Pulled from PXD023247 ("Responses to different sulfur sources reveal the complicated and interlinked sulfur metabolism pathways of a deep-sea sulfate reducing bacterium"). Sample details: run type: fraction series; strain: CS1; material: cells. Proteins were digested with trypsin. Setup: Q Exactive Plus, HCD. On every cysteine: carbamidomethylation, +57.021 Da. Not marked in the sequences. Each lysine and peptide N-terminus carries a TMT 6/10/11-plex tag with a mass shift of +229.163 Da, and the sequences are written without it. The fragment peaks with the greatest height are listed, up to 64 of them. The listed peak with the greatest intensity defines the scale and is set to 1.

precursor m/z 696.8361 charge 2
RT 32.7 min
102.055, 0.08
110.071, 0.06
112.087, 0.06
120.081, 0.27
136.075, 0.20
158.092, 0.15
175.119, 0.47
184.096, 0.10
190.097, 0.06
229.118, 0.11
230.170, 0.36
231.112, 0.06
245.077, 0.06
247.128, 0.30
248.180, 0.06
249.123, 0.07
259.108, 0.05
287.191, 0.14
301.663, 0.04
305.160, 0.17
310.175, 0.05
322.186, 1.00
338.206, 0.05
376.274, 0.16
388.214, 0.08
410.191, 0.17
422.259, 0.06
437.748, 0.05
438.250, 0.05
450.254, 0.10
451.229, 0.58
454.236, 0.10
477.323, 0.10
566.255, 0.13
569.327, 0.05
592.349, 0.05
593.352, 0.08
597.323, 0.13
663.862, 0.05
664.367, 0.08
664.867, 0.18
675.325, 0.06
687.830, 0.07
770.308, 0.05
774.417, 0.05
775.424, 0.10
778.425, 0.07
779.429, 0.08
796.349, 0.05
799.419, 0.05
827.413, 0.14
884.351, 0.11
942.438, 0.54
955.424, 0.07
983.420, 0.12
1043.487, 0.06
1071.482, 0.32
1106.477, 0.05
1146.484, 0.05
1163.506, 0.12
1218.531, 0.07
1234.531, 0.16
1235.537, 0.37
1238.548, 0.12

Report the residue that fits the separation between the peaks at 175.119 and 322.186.
Gap: 147.067 | Match: phenylalanine (F) | Residue mass: 147.068

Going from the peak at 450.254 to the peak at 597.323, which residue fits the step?
A gap of 147.069 fits phenylalanine (F), residue mass 147.068.

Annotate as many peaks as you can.
175.119 (y1), 322.186 (y2), 451.229 (y3), 566.255 (y4), 796.349 (y6), 1106.477 (y8), 287.191 (b1), 450.254 (b2), 597.323 (b3), 827.413 (b5), 942.438 (b6), 1071.482 (b7), 158.092 (y1-17), 305.160 (y2-17), 422.259 (a2), 569.327 (a3), 799.419 (a5), 1043.487 (a7), 687.830 (p-18(2+)), 231.112 (int FT-18), 245.077 (int ED), 249.123 (int FT), 102.055 (Imm-E), 112.087 (Imm-R-17), 120.081 (Imm-F), 136.075 (Imm-Y), 230.170 (intact tag)

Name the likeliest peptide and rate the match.
GYFTEDEFR
Assignment confidence: 99%